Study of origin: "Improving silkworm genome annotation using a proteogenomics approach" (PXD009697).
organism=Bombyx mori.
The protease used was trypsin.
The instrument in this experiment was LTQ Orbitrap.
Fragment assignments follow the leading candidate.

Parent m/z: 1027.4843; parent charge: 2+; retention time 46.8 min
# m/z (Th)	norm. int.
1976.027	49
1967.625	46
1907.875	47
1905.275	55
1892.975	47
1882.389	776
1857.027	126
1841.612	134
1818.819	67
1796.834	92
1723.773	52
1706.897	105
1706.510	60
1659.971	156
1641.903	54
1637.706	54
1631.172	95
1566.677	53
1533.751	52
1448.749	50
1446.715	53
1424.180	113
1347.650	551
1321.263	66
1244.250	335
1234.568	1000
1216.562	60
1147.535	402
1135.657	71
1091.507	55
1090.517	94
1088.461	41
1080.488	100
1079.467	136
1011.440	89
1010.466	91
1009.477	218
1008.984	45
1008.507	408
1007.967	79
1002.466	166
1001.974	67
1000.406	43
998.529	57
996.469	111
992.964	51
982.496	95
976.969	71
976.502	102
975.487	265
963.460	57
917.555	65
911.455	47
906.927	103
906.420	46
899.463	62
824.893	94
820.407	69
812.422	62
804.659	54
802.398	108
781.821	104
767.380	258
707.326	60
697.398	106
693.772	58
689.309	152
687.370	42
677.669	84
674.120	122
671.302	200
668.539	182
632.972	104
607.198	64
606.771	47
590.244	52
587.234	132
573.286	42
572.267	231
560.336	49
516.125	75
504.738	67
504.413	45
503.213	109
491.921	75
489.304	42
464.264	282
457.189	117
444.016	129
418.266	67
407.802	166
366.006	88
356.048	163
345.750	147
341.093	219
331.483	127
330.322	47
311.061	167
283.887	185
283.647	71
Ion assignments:
y(4)	418.266
y(5)	489.304
y(6)	560.336
y(7)	697.398
y(8)	812.422
y(9)	975.487
y(10)	1090.517
y(11)	1147.535
y(12)	1234.568
y(13)	1347.650
y(14)	1446.715
y(15)	1533.751
y(15) 2+	767.380
y(16) 2+	824.893
y(17) 2+	906.420
b(6)	707.326
b(7)	820.407
b(18)	1907.875
y(12)-H2O	1216.562
b(4)-H2O	503.213
b(5)-H2O	590.244
b(6)-H2O	689.309
b(7)-H2O	802.398
b(17)-H2O	1818.819
Proposed peptides:
  Q[Deamidated]LYDSVISGDYDHAASIAK, probability 0.98
Monoisotopic mass: 2052.9640 Da
Precursor mass error: -4.9 ppm
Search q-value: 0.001
Source protein: 30K protein 24 (101735775, H9B457)
Residues: 23-41
Organism: Bombyx mori
Measured neutral mass: 2052.954 Da